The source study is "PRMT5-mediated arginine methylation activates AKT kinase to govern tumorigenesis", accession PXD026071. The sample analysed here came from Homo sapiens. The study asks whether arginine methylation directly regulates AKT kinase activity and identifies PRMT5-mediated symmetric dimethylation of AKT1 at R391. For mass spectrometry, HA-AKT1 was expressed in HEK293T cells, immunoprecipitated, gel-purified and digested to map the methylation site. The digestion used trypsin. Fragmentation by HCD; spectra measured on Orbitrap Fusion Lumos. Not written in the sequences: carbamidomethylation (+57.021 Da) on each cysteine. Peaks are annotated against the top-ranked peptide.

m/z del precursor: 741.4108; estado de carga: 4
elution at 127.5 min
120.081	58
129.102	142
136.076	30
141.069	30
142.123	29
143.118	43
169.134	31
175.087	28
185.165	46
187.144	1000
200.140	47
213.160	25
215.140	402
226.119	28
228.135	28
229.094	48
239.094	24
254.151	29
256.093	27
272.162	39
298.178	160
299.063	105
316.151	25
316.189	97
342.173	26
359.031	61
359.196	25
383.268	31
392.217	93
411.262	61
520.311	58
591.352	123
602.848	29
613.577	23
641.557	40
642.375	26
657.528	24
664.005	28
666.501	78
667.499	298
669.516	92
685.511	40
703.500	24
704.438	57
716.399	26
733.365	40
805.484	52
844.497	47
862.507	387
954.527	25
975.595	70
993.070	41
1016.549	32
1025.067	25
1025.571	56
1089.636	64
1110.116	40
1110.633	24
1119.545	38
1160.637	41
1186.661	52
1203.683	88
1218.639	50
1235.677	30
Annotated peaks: 392.217 (y4); 520.311 (y5); 591.352 (y6); 704.438 (y7); 805.484 (y8); 862.507 (y9); 975.595 (y10); 1089.636 (y11); 1203.683 (y12); 1025.067 (y20^2+); 1110.116 (y22^2+); 1160.637 (y23^2+); 954.527 (y28^3+); 215.140 (b2); 316.189 (b3); 1186.661 (b23^2+); 129.102 (y1-18); 844.497 (y9-18); 993.070 (y20-64^2+); 1016.549 (y20-17^2+); 298.178 (b3-18); 411.262 (b4-18); 187.144 (a2); 185.165 (int. IV-28); 200.140 (int. KA); 213.160 (int. IV); 228.135 (int. IN); 229.094 (int. NN); 254.151 (int. TGI-18); 272.162 (int. TGI); 316.151 (int. VDT); 1025.571 (y20^2+ 13C)
Potential peptides: {"TLTIVDTGIGM[Oxidation]TKADLINNLGTIAKSGTK": 0.50, "TLTLVDTGIGM[Oxidation]TKADLINNLGTIAKSGTK": 0.50}
I/L variants: identical fragment masses.